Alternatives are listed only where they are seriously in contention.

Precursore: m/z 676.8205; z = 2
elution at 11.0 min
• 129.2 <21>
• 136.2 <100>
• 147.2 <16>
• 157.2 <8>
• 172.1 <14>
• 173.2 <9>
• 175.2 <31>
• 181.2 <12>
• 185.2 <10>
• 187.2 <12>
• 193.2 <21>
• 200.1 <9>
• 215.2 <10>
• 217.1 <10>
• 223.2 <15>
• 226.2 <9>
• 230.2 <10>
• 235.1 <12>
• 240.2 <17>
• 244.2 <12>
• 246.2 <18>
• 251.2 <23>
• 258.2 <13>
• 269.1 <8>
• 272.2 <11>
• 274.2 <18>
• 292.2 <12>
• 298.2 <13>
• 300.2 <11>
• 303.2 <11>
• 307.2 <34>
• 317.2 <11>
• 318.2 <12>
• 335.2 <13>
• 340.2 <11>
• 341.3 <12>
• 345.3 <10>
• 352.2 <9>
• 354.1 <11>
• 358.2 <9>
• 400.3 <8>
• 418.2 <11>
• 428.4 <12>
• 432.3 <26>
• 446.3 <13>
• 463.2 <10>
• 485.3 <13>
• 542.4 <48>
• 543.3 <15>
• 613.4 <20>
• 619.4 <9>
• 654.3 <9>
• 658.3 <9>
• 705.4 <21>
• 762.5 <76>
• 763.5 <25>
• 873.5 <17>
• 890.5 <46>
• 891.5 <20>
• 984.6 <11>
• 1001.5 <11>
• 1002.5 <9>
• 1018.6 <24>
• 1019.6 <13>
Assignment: GGGYQQGYGGGPVR (prob. 99%)
Modifications: none
Formula: C58H85N19O19
Error: -0.3 ppm
Share of listed intensity explained: 50%
Cleavages seen: 10 of 13
Protein: Heterogeneous nuclear ribonucleoprotein A1, A2/B1 homolog isoform X1 (552027, A0A7M7GPH2)
Location: 290-303
Protein's organism: Apis mellifera
Observed mass: 1351.626 Da
Specificity: one end was not made by the enzyme
Order not shown by the fragments: G11-P12
Peak labels: 175.2 y_1, 274.2 y_2, 428.4 y_4, 485.3 y_5, 542.4 y_6, 705.4 y_7, 762.5 y_8, 890.5 y_9, 1018.6 y_10, 172.1 b_3, 335.2 b_4, 463.2 b_5, 317.2 b_4-H2O, 446.3 b_5-NH3, 307.2 a_4, 136.2 imm(Y), 543.3 y_6 M+1, 763.5 y_8 M+1, 891.5 y_9 M+1, 1019.6 y_10 M+1

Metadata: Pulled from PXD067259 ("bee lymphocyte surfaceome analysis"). Material from Apis mellifera was analysed. Enzyme used for proteolysis: trypsin. Data were collected with HCD fragmentation on Orbitrap Exploris 240. Fragments were measured at unit resolution, so match them within 0.5 m/z.